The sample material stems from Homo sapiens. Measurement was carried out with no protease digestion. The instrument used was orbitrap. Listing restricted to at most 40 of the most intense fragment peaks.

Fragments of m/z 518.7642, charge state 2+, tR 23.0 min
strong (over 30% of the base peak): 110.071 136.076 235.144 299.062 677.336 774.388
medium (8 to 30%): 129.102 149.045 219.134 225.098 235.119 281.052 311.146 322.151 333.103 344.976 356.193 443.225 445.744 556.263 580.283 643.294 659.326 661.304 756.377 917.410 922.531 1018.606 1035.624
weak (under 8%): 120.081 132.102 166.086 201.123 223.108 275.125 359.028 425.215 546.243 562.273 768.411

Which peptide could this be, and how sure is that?
1) VYPPHSHSI - 99%

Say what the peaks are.
132.102 y1; 219.134 y2; 356.193 y3; 443.225 y4; 580.283 y5; 677.336 y6; 774.388 y7; 201.123 y2-H2O; 425.215 y4-H2O; 562.273 y5-H2O; 659.326 y6-H2O; 756.377 y7-H2O; 235.144 a2; 225.098 internal HS; 235.119 internal PH; 322.151 internal PHS; 546.243 internal PHSHS; 556.263 internal PPHSH; 643.294 internal PPHSHS; 110.071 immonium H; 136.076 immonium Y

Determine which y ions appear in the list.
y1, y2, y3, y4, y5, y6 and y7.

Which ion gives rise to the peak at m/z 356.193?
mz=356.193; ion=y3; description=the last 3 residues (HSI), charge 1+

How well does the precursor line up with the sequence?
The error is +0.1 ppm, given a calculated m/z of 518.7642.

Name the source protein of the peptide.
Signal transducer and activator of transcription 6 (STAT6, P42226), residues 692 to 700.